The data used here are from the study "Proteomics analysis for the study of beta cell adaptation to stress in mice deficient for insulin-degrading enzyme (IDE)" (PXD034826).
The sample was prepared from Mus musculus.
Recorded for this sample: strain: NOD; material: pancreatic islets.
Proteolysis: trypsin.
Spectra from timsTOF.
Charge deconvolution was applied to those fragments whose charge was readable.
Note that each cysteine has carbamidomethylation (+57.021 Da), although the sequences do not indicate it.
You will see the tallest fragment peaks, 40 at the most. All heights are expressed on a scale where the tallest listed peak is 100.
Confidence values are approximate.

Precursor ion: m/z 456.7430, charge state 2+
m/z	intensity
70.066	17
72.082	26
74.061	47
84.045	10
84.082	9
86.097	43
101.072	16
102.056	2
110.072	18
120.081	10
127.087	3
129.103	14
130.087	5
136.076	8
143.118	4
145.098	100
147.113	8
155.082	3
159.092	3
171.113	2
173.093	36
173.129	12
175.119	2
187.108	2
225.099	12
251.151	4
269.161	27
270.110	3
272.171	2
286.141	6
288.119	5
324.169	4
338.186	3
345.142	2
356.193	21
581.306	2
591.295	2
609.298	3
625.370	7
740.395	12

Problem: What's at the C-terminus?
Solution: That is leucine or isoleucine (L/I).

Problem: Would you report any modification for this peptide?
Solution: None.

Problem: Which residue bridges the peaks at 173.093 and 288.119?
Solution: The peaks are 115.026 apart, matching aspartate (D) with residue mass 115.027.

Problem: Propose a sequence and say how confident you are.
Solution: TADGIVSHL
Assignment confidence: 0.98

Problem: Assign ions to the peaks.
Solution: 72.082 immonium V, 74.061 a(1), 86.097 immonium L/I, 110.072 immonium H, 143.118 GI-CO internal, 145.098 a(2), 155.082 b(2)-H2O, 171.113 GI internal, 173.093 b(2), 187.108 VS internal, 225.099 SH internal, 251.151 y(2)-H2O, 269.161 y(2), 270.110 b(3)-H2O, 286.141 DGI internal, 288.119 b(3), 324.169 VSH internal, 338.186 y(3)-H2O, 345.142 b(4), 356.193 y(3), 625.370 y(6), 740.395 y(7)

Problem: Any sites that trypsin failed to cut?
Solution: Missed cleavages: none.

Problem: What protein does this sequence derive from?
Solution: Protein disulfide-isomerase A3 (Pdia3, P27773), residues 120 to 128.

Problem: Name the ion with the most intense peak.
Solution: The m/z 145.098 peak is a(2), meaning the first 2 residues (TA), charge 1+, minus CO.